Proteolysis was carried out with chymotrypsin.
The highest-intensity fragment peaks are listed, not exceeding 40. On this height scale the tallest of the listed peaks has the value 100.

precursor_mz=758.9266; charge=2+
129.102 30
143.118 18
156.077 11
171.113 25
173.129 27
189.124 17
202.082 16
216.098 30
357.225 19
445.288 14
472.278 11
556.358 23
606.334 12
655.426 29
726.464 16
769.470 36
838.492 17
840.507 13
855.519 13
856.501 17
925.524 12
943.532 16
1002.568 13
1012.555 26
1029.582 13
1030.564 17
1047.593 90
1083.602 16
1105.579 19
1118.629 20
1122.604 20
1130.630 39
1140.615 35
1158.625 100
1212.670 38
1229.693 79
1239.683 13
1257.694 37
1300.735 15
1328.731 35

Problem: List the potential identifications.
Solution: TVRAKVNSSSQVAVA, almost certain, 99%

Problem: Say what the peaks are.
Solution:
- 171.113: y2-H2O
- 173.129: a2
- 189.124: y2
- 202.082: internal NS
- 216.098: internal SQ
- 357.225: b3
- 556.358: b5
- 655.426: b6
- 769.470: b7
- 838.492: b8-H2O
- 856.501: b8
- 925.524: b9-H2O
- 943.532: b9
- 1002.568: a10
- 1012.555: b10-H2O
- 1030.564: b10
- 1130.630: a11
- 1140.615: b11-H2O
- 1158.625: b11
- 1229.693: a12
- 1239.683: b12-H2O
- 1257.694: b12
- 1300.735: a13
- 1328.731: b13

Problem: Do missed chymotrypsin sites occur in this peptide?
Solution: No missed cleavages.